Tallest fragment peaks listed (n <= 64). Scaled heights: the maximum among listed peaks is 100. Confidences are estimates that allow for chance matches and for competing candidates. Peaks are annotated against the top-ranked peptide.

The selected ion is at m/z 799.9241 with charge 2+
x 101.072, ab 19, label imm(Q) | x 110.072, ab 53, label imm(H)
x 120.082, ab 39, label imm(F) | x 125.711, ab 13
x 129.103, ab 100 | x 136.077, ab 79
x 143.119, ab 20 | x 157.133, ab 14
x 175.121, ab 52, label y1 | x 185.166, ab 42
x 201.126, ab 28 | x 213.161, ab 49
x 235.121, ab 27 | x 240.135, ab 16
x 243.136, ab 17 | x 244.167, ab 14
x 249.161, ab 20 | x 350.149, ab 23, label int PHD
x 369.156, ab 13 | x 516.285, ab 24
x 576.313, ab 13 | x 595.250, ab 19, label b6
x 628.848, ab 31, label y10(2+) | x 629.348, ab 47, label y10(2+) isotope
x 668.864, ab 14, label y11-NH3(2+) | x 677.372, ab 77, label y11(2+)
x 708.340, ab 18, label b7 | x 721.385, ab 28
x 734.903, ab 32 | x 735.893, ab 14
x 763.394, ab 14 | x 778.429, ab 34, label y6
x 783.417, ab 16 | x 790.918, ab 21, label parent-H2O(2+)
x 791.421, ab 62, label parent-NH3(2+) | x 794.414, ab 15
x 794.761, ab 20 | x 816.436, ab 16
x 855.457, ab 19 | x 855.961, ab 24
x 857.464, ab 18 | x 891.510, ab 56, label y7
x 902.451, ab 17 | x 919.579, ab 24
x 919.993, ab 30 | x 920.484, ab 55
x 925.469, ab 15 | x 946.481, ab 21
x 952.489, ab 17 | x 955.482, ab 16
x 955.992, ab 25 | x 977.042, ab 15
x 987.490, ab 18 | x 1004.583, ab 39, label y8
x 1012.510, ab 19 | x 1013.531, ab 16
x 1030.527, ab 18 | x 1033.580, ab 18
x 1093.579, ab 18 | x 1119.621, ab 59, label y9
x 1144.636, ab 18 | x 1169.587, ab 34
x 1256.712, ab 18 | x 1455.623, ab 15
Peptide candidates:
#1 GTSPHDIINTFLQR, 0.99
Chemical formula: C70H111N21O22
Theoretical neutral mass: 1597.8213 Da
Precursor error: +7.7 ppm
Share of listed intensity explained: 37%
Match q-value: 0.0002
Source protein: Endolytic murein transglycosylase (mltG, A0A8S0W3D7)
Neutral mass: 1597.834 Da
Residues whose order the peaks leave open: G1-S3, N9-Q13

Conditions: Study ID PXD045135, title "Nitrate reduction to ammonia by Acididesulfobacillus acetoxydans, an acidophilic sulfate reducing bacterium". Source species: Acididesulfobacillus acetoxydans. Recorded for this sample: strain: DSM 29876; material: cells; medium: anoxic basal medium with glycerol and yeast extract; time: mid-exponential phase; treatment: nitrate as electron acceptor (20 mM nitrate). Proteins were proteolysed with trypsin. Instrument and fragmentation method: Orbitrap Exploris 480, HCD.